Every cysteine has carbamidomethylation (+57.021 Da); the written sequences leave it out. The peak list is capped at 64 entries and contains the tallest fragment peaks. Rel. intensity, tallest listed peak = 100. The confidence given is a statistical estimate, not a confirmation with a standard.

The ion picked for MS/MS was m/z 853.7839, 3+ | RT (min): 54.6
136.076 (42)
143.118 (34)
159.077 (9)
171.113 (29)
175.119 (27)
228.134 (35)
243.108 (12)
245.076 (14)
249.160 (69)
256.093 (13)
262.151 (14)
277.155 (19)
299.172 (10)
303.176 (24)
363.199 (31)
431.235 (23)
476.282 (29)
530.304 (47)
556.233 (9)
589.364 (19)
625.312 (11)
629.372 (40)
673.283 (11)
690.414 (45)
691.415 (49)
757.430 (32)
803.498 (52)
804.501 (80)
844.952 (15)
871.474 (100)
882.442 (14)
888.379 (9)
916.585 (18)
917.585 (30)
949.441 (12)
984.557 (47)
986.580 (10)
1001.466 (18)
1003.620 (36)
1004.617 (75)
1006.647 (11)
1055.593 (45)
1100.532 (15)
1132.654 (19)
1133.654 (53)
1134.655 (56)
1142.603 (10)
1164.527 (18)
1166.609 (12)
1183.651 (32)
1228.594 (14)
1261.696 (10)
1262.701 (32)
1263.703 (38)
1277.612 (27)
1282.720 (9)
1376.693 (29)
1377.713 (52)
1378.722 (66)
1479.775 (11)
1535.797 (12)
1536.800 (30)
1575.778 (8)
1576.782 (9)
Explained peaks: y1 +R = 175.119, y3 +GA = 303.176, y4 +Q = 431.235, y5 +V = 530.304, y6 +V = 629.372, y7 +Q = 757.430, y8 +N = 871.474, y9 +I = 984.557, y10 +A = 1055.593, y11 +Q = 1183.651, y12 +V = 1282.720, b2 +YL = 277.155, b8 = 949.441, b11 +GTG = 1164.527, b12 +I = 1277.612, b13 +V = 1376.693, b15 +QA = 1575.778, a2 = 249.160, int VQA = 299.172, immonium Y = 136.076, b15 iso1 = 1576.782
Plausible peptides:
  YLN[Deamidated]SFSHVGTGIVQAINQVVQGAR (probable)
PTMs: deamidation on N3
Chemical formula: C113H179N33O35
Calculated monoisotopic mass: 2558.3241 Da
Mass error: +2.2 ppm
Share of listed intensity explained: 37%
Cleavages seen: 14 of 23
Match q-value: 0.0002
Protein: Collagen alpha-2(VI) chain (COL6A2, A0AAA9TXG2)
Protein positions: 918-941
Species: Bos taurus

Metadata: The sample comes from Bos taurus. Recorded for this sample: strain: Holstein; material: rumen epithelium. Proteins were proteolysed with trypsin. Run on Q Exactive HF, fragmented with HCD.